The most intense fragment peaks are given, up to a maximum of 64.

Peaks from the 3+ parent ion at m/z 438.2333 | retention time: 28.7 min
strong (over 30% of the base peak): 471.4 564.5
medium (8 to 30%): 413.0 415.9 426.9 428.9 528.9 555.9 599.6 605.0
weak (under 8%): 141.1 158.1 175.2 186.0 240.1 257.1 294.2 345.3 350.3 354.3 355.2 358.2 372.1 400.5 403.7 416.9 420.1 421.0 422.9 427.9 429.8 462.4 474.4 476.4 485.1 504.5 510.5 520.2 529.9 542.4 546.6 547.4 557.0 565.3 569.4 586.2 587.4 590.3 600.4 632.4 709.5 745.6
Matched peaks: 175.2 y1 | 345.3 y3 | 474.4 y4 | 471.4 y8++ | 528.9 y9++ | 564.5 y10++ | 599.6 y11++ | 400.5 y11+++ | 186.0 b2 | 372.1 b4 | 420.1 b8++
Likeliest peptide: NAADPEKLEAVR [firm]
Elemental formula: C55H93N17O20
Monoisotopic mass: 1311.6783 Da
Backbone bonds with an ion: 7 of 11
From protein: Radical SAM superfamily enzyme, MoaA/NifB/PqqE/SkfB family (SAMN02745229_00453, A0A1M5T0C9)
Organism: Butyrivibrio fibrisolvens
Measured neutral mass: 1311.678 Da
Residues the ladder does not order: P5-L8, A10-V11

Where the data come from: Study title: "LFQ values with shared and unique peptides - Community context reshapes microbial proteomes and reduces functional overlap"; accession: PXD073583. Recorded for this sample: medium: YCFA medium. Proteolytic enzyme: trypsin. Fragmented by CID. Fragments were measured at unit resolution, so match them within 0.5 m/z.